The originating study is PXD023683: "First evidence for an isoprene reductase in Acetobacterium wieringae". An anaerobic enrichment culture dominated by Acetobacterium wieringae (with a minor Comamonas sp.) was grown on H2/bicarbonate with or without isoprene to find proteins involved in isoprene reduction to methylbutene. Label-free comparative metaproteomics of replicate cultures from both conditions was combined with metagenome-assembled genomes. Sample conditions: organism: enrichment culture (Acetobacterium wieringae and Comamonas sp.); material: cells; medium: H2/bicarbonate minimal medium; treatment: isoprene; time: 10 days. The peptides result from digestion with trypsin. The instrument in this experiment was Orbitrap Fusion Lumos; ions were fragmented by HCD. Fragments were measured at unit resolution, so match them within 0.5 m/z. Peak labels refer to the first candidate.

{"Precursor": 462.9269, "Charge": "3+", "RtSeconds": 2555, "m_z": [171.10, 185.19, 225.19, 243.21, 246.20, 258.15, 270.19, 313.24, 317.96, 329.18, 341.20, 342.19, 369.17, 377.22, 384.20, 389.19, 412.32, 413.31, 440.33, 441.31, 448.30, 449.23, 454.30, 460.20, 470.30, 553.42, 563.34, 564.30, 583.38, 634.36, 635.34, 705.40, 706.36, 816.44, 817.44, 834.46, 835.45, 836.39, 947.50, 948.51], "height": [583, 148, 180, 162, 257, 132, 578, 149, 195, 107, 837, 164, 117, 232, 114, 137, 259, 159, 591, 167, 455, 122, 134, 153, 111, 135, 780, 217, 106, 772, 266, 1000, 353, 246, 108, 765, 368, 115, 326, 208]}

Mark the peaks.
171.10 b2 | 246.20 y2 | 270.19 b3 | 313.24 a4 | 317.96 y6++ | 341.20 b4 | 377.22 y3 | 412.32 a5 | 440.33 b5 | 441.31 b5 M+1 | 448.30 y4 | 449.23 y4 M+1 | 470.30 b10++ | 553.42 b6 | 563.34 y5 | 564.30 y5 M+1 | 634.36 y6 | 635.34 y6 M+1 | 705.40 y7 | 706.36 y7 M+1 | 816.44 y8-H2O | 817.44 y8-H2O M+1 | 834.46 y8 | 835.45 y8 M+1 | 947.50 y9 | 948.51 y9 M+1

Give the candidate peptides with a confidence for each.
1. GLVAVIEAADAMVK (high)

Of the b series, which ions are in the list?
b2, b3, b4, b5, b6 and b10.

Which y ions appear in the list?
y2, y3, y4, y5, y6, y7, y8 and y9.

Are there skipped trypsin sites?
Missed sites: 0.